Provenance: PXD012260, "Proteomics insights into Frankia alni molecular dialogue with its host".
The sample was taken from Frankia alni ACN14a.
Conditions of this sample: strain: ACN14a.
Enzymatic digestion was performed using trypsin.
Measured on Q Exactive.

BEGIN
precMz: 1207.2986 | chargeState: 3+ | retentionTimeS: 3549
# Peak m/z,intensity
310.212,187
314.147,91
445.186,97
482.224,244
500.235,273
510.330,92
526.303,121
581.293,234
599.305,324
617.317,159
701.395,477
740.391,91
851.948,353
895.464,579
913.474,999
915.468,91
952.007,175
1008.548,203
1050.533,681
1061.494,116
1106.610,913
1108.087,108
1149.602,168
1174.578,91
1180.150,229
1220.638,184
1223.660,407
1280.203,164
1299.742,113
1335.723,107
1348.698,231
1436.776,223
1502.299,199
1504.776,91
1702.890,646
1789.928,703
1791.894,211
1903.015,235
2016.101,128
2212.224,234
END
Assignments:
310.212: int. PVL
314.147: int. GQQ
445.186: int. MGQQ
500.235: b(5)-H2O
510.330: int. PVLIS
599.305: b(6)-H2O
617.317: b(6)
701.395: y(7)
851.948: y(17)^2
895.464: y(18)^2
913.474: y(9)
952.007: y(19)^2
1008.548: y(20)^2
1050.533: y(10)
1061.494: b(10)
1106.610: y(22)^2
1149.602: y(11)
1174.578: b(11)
1180.150: y(23)^2
1220.638: y(12)
1223.660: y(24)^2
1280.203: y(25)^2
1335.723: y(26)-NH3^2
1348.698: y(13)
1436.776: y(28)^2
1502.299: y(29)^2
1504.776: y(15)
1702.890: y(17)
1789.928: y(18)
1903.015: y(19)
2016.101: y(20)
2212.224: y(22)
Top hit: DLSTTVMGQQISFPVLISPTGVQAVHPDGEVAVAR
Match confidence: confident
Also possible: nothing close
Calculated mass: 3618.8716 Da; Error: +0.7 ppm; Explained intensity: 89%; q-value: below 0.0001; From protein: FMN-dependent alpha-hydroxy acid dehydrogenase (FRAAL3579, Q0RJT8); Position in protein: 64-98; Neutral mass: 3618.874 Da; Order taken from the database: D1-V6, G8-Q10, P14-V15, P19-T20, G21-V22, P27-D28, G29-R35